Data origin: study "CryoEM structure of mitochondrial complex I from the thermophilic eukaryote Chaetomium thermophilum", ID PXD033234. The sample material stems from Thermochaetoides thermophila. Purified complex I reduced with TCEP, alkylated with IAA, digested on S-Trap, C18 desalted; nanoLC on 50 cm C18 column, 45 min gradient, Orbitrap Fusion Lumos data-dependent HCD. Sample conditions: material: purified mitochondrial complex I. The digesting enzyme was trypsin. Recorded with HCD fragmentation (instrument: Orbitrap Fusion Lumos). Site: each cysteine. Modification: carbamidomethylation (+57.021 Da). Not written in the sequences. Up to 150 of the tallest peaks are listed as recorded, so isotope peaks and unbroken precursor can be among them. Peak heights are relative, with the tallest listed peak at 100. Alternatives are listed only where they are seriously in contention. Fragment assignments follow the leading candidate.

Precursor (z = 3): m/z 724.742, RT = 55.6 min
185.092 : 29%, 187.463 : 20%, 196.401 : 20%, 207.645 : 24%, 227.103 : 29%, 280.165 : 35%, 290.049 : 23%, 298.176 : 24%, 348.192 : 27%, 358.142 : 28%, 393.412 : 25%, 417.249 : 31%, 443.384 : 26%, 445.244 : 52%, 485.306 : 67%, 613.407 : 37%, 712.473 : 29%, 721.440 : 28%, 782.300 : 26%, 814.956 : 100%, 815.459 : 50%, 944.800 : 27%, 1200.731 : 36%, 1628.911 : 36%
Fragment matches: 185.092 [b2], 227.103 [int PE], 280.165 [b3-H2O], 298.176 [b3], 348.192 [int SLF], 358.142 [int PEM], 417.249 [a4], 445.244 [b4], 485.306 [y4], 613.407 [y5], 712.473 [y6], 814.956 [y14²⁺], 815.459 [y14²⁺ 13C], 1200.731 [y10], 1628.911 [y14]
Match: PSLFVPEMAFDLLVKPQIK (prob. 90%)
Modified residues: none
Molecular formula: C104H166N22O26S
Explained intensity: 73%
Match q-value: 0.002
From protein: dynamin GTPase (CTHT_0059440, G0SER5)
Stretches of unproven order: P1-S2, P6-A9, F10-L13, P16-K19